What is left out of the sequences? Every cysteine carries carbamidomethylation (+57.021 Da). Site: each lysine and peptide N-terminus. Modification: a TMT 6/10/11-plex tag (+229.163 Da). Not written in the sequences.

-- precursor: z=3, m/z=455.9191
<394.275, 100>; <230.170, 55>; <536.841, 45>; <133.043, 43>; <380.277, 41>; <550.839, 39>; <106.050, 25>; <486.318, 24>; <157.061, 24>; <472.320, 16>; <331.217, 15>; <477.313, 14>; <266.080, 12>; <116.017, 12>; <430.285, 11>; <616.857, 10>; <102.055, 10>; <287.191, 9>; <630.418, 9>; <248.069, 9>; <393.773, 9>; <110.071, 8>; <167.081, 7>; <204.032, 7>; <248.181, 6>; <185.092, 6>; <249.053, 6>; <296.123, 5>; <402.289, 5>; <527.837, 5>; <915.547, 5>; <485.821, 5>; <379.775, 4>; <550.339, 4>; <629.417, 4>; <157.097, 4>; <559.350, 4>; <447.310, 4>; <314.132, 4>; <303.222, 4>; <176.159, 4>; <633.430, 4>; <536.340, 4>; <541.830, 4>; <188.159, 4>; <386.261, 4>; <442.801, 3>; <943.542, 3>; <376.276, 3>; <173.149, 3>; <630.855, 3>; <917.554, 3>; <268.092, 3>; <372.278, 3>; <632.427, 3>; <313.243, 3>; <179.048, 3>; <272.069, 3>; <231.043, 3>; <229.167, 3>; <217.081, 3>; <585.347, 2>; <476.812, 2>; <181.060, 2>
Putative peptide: TVKPSECS
Certainty: 0.99
Calculated mass: 1364.7375 Da
Precursor error: -1.5 ppm
Bonds covered: 7 of 7
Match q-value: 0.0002
Order not fixed by the main ion series: none
Ions assigned:
- b3^2+, 394.275
- whole tag, 230.170
- C(cam) immonium, 133.043
- b6^2+, 550.839
- y1, 106.050
- b5^2+, 486.318
- b1, 331.217
- b5-H2O^2+, 477.313
- y2, 266.080
- b2, 430.285
- E immonium, 102.055
- y2-H2O, 248.069
- internal PSE-H2O, 296.123
- a2, 402.289
- internal PSE, 314.132
- a1, 303.222
- b6-H2O^2+, 541.830
- b4^2+, 442.801
- b7^2+, 630.855

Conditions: Organism of origin: Bos taurus. Sample conditions: strain: Holstein; material: blood plasma. Protease for the digest: trypsin. The instrument in this experiment was Q Exactive Plus.